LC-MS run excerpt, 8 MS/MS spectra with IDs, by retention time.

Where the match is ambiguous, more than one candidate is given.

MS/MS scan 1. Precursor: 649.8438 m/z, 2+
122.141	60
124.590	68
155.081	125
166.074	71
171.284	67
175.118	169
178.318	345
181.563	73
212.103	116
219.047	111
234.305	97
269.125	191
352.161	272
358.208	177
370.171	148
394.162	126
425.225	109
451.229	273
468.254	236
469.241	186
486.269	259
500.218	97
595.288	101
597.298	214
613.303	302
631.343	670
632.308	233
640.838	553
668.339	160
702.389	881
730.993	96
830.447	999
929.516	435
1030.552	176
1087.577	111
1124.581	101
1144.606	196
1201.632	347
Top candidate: PGGGTVQAGTAVQR
Posterior probability: 99%
Competing matches: -
Share of listed intensity explained: 71%
Assigned peaks:
mz,ion
175.118,y1 +R
631.343,y6
702.389,y7 +A
830.447,y8 +Q
929.516,y9 +V
1030.552,y10 +T
1087.577,y11 +G
1144.606,y12 +G
1201.632,y13 +G
155.081,b2 +PG
212.103,b3 +G
269.125,b4 +G
370.171,b5 +T
469.241,b6 +V
597.298,b7 +Q
668.339,b8 +A
1124.581,b13
352.161,b5-H2O
451.229,b6-H2O
640.838,prec-H2O^2+

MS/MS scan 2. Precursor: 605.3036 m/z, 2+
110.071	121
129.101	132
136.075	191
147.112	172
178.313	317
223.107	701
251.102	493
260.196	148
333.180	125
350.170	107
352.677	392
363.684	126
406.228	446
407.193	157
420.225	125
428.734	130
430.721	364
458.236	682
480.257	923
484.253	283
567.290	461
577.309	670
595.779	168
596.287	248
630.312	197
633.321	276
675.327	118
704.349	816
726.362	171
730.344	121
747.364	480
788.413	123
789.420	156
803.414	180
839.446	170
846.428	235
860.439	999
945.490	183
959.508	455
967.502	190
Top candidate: SYVGVHSTGFR
Posterior probability: 99%
Competing matches: -
Share of listed intensity explained: 52%
Assigned peaks:
mz,ion
480.257,y4
567.290,y5 +S
704.349,y6 +H
352.677,y6^2+
803.414,y7 +V
860.439,y8 +G
430.721,y8^2+
959.508,y9 +V
251.102,b2 +SY
350.170,b3 +V
407.193,b4 +G
730.344,b7 +VHS
223.107,a2
110.071,H immonium
136.075,Y immonium

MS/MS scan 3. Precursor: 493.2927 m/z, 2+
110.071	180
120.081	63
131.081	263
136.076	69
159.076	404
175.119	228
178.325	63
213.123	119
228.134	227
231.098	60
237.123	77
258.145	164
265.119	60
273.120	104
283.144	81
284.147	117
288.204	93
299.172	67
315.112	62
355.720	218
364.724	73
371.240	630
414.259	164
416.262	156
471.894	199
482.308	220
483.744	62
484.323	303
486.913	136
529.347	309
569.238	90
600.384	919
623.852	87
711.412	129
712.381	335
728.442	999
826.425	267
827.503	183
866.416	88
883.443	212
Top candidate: SAVQALQIR
Posterior probability: 99%
Competing matches: -
Share of listed intensity explained: 53%
Assigned peaks:
mz,ion
175.119,y1 +R
288.204,y2 +I
416.262,y3 +Q
529.347,y4 +L
600.384,y5 +A
728.442,y6 +Q
364.724,y6^2+
827.503,y7 +V
414.259,y7^2+
159.076,b2 +SA
258.145,b3 +V
711.412,y6-NH3
131.081,a2
228.134,internal VQ
299.172,internal AVQ

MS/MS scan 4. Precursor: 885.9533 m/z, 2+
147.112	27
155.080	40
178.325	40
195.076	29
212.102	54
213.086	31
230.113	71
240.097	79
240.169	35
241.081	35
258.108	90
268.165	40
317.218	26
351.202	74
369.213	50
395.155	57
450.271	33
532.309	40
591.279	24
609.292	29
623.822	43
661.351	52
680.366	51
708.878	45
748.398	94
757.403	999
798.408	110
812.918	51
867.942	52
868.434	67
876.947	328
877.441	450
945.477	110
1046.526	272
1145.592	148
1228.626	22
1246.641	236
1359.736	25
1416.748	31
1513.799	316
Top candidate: QEPGLTVTFHENTGLK
Posterior probability: 99%
Competing matches: -
Share of listed intensity explained: 89%
Assigned peaks:
mz,ion
147.112,y1 +K
317.218,y3 +GL
532.309,y5 +NT
661.351,y6 +E
798.408,y7 +H
945.477,y8 +F
1046.526,y9 +T
1145.592,y10 +V
1246.641,y11 +T
623.822,y11^2+
1359.736,y12 +L
680.366,y12^2+
1416.748,y13 +G
708.878,y13^2+
1513.799,y14 +P
757.403,y14^2+
258.108,b2 +QE
1228.626,y11-H2O
748.398,y14-H2O^2+
240.097,b2-H2O
241.081,b2-NH3
395.155,b4-NH3
609.292,b6-NH3
230.113,a2
876.947,prec-H2O^2+
877.441,prec-NH3^2+
155.080,internal PG
268.165,internal PGL
369.213,internal PGLT

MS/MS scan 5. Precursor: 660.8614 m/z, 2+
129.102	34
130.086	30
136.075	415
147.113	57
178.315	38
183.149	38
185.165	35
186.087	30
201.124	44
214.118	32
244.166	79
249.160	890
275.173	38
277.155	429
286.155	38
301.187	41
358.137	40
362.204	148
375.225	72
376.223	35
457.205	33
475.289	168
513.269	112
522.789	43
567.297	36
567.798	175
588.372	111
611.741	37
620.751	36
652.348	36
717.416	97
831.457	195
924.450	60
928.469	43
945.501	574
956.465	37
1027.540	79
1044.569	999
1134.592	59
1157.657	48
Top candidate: YIVNNEILSGAK
Posterior probability: 99%
Competing matches: -
Share of listed intensity explained: 83%
Assigned peaks:
mz,ion
147.113,y1 +K
275.173,y3 +GA
362.204,y4 +S
475.289,y5 +L
588.372,y6 +I
717.416,y7 +E
831.457,y8 +N
945.501,y9 +N
1044.569,y10 +V
522.789,y10^2+
1157.657,y11 +I
277.155,b2 +YI
376.223,b3 +V
129.102,y1-H2O
130.086,y1-NH3
201.124,y2-NH3
928.469,y9-NH3
1027.540,y10-NH3
249.160,a2
652.348,prec-NH3^2+
214.118,internal VN
358.137,internal NNE
457.205,internal VNNE
136.075,Y immonium

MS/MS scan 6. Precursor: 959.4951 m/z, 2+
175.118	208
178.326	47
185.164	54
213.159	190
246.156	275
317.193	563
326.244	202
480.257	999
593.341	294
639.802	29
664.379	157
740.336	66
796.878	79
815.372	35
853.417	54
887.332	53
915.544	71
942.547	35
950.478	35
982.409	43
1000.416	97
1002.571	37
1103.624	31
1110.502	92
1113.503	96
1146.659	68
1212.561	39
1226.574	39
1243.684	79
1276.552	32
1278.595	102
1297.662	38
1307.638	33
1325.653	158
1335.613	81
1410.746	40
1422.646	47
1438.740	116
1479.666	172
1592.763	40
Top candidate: LVIIGSGPAGHTC(triox)AIYAAR
Posterior probability: 90%
Competing matches: -
Share of listed intensity explained: 85%
Assigned peaks:
mz,ion
175.118,y1 +R
246.156,y2 +A
317.193,y3 +A
480.257,y4 +Y
593.341,y5 +I
664.379,y6 +A
815.372,y7 +C(triox)
1110.502,y10 +GHT
1278.595,y12 +PA
639.802,y12^2+
1335.613,y13 +G
1422.646,y14 +S
1479.666,y15 +G
740.336,y15^2+
1592.763,y16 +I
796.878,y16^2+
853.417,y17^2+ +I
213.159,b2 +LV
326.244,b3 +I
1002.571,b11
1103.624,b12 +T
1325.653,b14 +C(triox)A
1438.740,b15 +I
1307.638,b14-H2O
185.164,a2
1297.662,a14
1410.746,a15

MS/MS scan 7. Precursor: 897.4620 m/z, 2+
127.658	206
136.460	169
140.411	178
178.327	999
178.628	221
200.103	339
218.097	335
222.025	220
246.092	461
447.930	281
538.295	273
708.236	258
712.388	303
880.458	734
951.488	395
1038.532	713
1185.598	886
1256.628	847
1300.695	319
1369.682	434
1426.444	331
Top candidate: APQQLAFSAPSFSSLSR
Posterior probability: 90%
Competing matches: -
Share of listed intensity explained: 43%
Assigned peaks:
mz,ion
880.458,y8
951.488,y9 +A
1038.532,y10 +S
1185.598,y11 +F
1256.628,y12 +A
538.295,b5

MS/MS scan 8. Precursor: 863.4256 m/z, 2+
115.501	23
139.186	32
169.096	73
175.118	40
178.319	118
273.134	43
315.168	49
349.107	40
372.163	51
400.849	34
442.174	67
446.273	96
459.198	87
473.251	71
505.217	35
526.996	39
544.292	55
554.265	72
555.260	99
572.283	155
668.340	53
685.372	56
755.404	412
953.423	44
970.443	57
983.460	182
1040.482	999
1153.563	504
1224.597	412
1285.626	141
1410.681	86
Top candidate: LSNWAIGC(nem)PPDSALR as its M+1 isotope
Posterior probability: 99%
Competing matches: -
Share of listed intensity explained: 82%
Assigned peaks:
mz,ion
175.118,y1 +R
446.273,y4 +SAL
755.404,y7 +PPD
983.460,y8 +C(nem)
1040.482,y9 +G
1153.563,y10 +I
1224.597,y11 +A
1410.681,y12 +W
315.168,b3 +LSN
572.283,b5 +WA
685.372,b6 +I
970.443,b8 +GC(nem)
554.265,b5-H2O
555.260,b5-NH3
668.340,b6-NH3
953.423,b8-NH3
372.163,internal NWA
459.198,internal SNWA

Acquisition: Organisms in this study: Yarrowia lipolytica and Rhodotorula toruloides. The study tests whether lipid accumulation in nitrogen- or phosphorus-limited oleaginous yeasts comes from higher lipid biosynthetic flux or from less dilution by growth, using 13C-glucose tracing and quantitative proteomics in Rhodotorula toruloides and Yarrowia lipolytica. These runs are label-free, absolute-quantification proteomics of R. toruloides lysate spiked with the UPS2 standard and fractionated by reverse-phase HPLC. Sample conditions: strain: IFO0880; material: cells; method: label-free data-dependent acquisition, Orbitrap Fusion Lumos. Cleaved with trypsin. The data were collected using HCD fragmentation.